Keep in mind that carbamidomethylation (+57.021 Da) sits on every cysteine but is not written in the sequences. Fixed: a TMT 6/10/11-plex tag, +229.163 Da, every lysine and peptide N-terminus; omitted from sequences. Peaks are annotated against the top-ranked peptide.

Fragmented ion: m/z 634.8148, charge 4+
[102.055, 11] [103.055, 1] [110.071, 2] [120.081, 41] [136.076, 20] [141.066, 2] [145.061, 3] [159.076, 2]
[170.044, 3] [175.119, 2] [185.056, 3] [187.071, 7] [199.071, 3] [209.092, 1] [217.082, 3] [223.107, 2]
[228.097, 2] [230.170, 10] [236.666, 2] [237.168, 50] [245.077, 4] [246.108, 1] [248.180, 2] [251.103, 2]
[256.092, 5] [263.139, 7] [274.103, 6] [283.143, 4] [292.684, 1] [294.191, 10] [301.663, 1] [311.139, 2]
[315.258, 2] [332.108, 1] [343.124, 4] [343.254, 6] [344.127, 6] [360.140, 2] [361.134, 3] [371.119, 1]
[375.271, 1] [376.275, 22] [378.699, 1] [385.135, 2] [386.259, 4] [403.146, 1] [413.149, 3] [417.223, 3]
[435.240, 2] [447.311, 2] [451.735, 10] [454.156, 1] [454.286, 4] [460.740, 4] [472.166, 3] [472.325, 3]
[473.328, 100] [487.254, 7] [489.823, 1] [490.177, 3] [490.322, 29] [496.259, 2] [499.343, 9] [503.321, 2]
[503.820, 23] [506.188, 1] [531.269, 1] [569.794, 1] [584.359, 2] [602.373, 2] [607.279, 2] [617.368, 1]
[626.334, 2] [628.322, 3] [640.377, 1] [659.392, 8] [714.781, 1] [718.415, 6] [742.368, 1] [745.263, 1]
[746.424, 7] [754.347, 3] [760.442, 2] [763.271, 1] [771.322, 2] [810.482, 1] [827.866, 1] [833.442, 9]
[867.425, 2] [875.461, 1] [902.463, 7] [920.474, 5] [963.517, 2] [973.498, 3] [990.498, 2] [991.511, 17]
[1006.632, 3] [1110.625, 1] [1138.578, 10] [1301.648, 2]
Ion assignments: 473.328 is y2+, 237.168 is y2++, 120.081 is imm F, 490.322 is b2+, 376.275 is y1+, 136.076 is imm Y, 991.511 is b7+, 102.055 is imm E, 230.170 is cleaved tag, 1138.578 is b8+, 833.442 is b5+, 659.392 is y4+, 902.463 is b6-H2O+, 187.071 is int(GE), 746.424 is y5+, 718.415 is b4+, 274.103 is int(DSA), 343.254 is b1+, 344.127 is int(PMD), 920.474 is b6+, 256.092 is int(DSA-H2O), 283.143 is int(FY-CO), 245.077 is int(DE), 361.134 is int(SGTD), 217.082 is int(TD), 145.061 is int(SG), 199.071 is int(TD-H2O), 973.498 is b7-H2O+, 963.517 is a7+, 1301.648 is b9+, 990.498 is y7+, 251.103 is int(YS), 159.076 is int(SA), 602.373 is y3+, 584.359 is y3-H2O+, 311.139 is int(FY), 141.066 is int(SA-H2O), 223.107 is int(YS-CO), 228.097 is int(SGT-H2O), 315.258 is a1+, 332.108 is int(DES), 403.146 is int(GTDE), 875.461 is y6+, 246.108 is int(SGT), 292.684 is y3-H2O++
Best hit: IFPMDSAFYSGTDESGEPK
P(correct): 99%
Modifications: only the fixed ones; Protein match: ABC transporter substrate-binding protein (DQK91_19555, A0A6P1ZEQ2); Location: 152-170; Neutral mass: 2535.230 Da; Order not fixed by the main ion series: P3-M4, S10-T12

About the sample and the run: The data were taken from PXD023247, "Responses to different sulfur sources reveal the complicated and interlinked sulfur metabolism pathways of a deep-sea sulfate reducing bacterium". Species: Oceanidesulfovibrio marinus. Recorded for this sample: run type: fraction series; strain: CS1; material: cells. Enzyme used for proteolysis: trypsin. Fragmentation: HCD; instrument: Q Exactive Plus.